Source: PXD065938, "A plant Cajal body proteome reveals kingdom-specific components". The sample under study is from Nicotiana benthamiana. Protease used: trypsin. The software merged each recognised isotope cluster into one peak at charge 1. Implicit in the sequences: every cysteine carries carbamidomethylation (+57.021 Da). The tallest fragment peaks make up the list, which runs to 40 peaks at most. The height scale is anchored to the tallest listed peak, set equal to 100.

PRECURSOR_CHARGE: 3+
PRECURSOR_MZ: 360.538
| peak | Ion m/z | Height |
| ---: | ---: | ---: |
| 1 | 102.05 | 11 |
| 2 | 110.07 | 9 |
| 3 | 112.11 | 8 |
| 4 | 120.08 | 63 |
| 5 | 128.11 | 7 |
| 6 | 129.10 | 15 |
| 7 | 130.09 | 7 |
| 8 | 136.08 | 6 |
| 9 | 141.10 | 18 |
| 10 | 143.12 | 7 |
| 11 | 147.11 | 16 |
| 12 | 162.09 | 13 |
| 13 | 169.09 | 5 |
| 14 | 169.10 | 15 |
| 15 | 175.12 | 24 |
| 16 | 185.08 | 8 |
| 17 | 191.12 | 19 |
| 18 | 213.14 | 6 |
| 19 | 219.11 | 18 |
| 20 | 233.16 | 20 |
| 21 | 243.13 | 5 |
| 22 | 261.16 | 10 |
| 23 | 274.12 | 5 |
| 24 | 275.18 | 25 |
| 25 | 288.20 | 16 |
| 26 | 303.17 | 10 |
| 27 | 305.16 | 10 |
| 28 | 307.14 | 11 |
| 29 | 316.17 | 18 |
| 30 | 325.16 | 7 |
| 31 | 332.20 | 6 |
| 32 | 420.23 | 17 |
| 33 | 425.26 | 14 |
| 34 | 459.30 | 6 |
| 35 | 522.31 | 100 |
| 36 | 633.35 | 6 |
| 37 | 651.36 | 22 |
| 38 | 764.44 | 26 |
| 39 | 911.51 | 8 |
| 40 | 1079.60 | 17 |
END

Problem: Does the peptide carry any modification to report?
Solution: Negative.

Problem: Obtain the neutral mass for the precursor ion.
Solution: Result 1078.592 Da; calc: (m/z − 1.00728) × 3.

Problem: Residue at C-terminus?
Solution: R = arginine.

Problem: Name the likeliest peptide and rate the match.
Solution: PAFLEPHLR
Reliability: confident

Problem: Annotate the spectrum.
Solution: [(102.05, "immonium E"), (110.07, "immonium H"), (120.08, "immonium F"), (141.10, "a2"), (169.10, "b2"), (175.12, "y1"), (191.12, "AF-CO internal"), (213.14, "y3^2"), (219.11, "AF internal"), (233.16, "FL-CO internal"), (243.13, "LE internal"), (261.16, "FL internal"), (288.20, "y2"), (332.20, "AFL internal"), (425.26, "y3"), (522.31, "y4"), (633.35, "y5-H2O"), (651.36, "y5"), (764.44, "y6"), (911.51, "y7"), (1079.60, "precursor")]

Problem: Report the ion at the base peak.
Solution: m/z 522.31 is identified as y4, representing the last 4 residues (PHLR), charge 1+.

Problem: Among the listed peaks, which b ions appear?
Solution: b2.